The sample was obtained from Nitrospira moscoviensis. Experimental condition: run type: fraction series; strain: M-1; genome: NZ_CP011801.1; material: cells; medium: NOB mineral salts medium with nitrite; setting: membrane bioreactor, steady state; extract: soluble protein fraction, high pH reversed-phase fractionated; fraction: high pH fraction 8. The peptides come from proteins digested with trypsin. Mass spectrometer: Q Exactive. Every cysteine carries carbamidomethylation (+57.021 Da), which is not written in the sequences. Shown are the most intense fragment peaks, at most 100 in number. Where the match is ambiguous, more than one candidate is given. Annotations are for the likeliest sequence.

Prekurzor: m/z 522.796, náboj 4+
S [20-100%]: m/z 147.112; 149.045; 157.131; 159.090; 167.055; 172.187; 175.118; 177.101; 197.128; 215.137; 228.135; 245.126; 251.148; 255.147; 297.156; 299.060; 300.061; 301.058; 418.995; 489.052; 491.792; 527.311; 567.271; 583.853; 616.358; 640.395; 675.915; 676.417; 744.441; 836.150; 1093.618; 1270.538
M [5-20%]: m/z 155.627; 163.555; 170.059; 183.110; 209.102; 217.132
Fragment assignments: 175.118 [y_1 +R], 491.792 [y_9²⁺], 527.311 [y_10²⁺ +A], 583.853 [y_11²⁺ +L], 640.395 [y_12²⁺ +I], 675.915 [y_13²⁺ +A], 744.441 [y_14²⁺ +H], 255.147 [y_2-NH3], 215.137 [a_2], 676.417 [y_13²⁺ iso1]
Best match: ELPFNHAILATGSRPVIPR
Confidence: 0.90
Modified residues: none | Elemental formula: C95H154N28O25 | Cleavages seen: 7 of 18 | Observed mass: 2087.155 Da